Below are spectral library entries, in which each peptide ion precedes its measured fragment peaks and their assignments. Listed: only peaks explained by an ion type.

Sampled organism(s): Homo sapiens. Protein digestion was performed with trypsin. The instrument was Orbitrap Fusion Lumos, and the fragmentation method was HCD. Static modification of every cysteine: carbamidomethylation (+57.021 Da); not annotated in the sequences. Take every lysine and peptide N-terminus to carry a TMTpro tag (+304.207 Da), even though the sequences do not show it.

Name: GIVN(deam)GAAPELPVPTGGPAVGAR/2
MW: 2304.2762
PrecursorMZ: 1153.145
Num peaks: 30
175.119 76 y1
303.177 76 y3
305.214 97 intact tag
362.235 222 b1
447.324 157 a2
475.319 305 b2
570.334 59 y6
574.387 236 b3
684.378 98 y8
689.415 681 b4
746.436 171 b5
789.478 111 a6
817.473 531 b6
860.513 73 a7
865.450 72 y10-NH3
882.478 536 y10
888.509 859 b7
1061.572 52 y12-NH3
1078.598 639 y12
1086.613 41 a9
1114.604 238 b9
1144.139 173 parent-H2O(2+)
1191.682 266 y13
1227.687 308 b10
1417.777 999 y15
1423.807 125 b12
1488.815 272 y16
1616.871 590 y18
1731.896 167 y19
1830.964 181 y20
Confidence: secure

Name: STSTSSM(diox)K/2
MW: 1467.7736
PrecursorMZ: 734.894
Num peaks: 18
305.214 680 intact tag
364.252 251 a1
392.246 999 b1
451.319 643 y1
465.298 172 a2
493.295 249 b2
580.325 569 b3
614.350 384 y2
681.372 790 b4
701.381 687 y3
725.887 695 parent-H2O(2+)
768.403 513 b5
788.413 839 y4
855.435 362 b6
889.461 423 y5
976.494 502 y6
1018.466 619 b7
1077.539 771 y7
Confidence: probable

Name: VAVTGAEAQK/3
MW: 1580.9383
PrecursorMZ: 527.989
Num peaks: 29
183.076 49 internal-AE-H2O
200.103 39 internal-AQ
201.087 82 internal-AE
230.113 36 internal-TGA
258.108 57 internal-GAE
281.679 90 y2-NH3(2+)
290.192 48 y2(2+)
305.214 98 intact tag
359.155 49 internal-TGAE
376.287 22 a1
404.282 128 b1
451.319 999 y1
475.319 275 b2
546.392 28 a3
561.368 44 y2-H2O
562.351 213 y2-NH3
574.387 334 b3
579.378 394 y2
633.388 50 y3-NH3
650.414 289 y3
657.425 28 b4-H2O
675.435 175 b4
714.445 31 b5-H2O
732.456 404 b5
775.498 34 a6
779.457 69 y4
803.493 261 b6
932.535 153 b7
1003.573 40 b8
Confidence: secure

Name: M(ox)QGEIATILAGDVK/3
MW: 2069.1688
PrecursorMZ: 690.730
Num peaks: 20
215.139 53 internal-TI
305.214 104 intact tag
357.176 47 internal-LAGD
451.320 951 y1
452.249 102 b1
550.388 472 y2
580.308 92 b2
637.329 74 b3
665.415 286 y3
704.426 50 y4-H2O
722.436 999 y4
766.371 986 b4
793.473 580 y5
879.455 232 b5
906.557 275 y6
950.492 214 b6
1033.529 820 b7-H2O
1051.539 289 b7
1146.613 81 b8-H2O
1164.622 109 b8
Confidence: secure

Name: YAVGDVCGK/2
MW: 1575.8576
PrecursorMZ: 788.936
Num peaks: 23
305.214 363 intact tag
440.282 314 a1
451.319 247 y1
468.277 832 b1
508.340 448 y2
511.319 52 a2
539.314 945 b2
610.387 158 a3
638.382 609 b3
668.371 635 y3
695.403 136 b4
767.439 728 y4
779.929 133 parent-H2O(2+)
810.430 999 b5
881.504 45 a6
882.465 192 y5
909.498 397 b6
939.487 866 y6
1038.555 425 y7
1041.533 51 a7
1069.530 262 b7
1109.592 583 y8
1126.549 112 b8
Confidence: secure

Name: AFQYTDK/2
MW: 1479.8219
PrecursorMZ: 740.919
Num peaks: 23
120.081 94 F immonium
276.134 86 internal-FQ
305.214 566 intact tag
348.256 224 a1
376.251 790 b1
451.320 999 y1
495.324 96 a2
523.319 418 b2
566.347 320 y2
623.382 119 a3
651.378 651 b3
667.394 502 y3
731.911 145 parent-H2O(2+)
732.405 171 parent-NH3(2+)
786.447 206 a4
814.441 425 b4
830.457 547 y4
915.488 244 b5
940.503 88 y5-H2O
941.489 117 y5-NH3
958.516 224 y5
1030.515 742 b6
1105.583 453 y6
Confidence: secure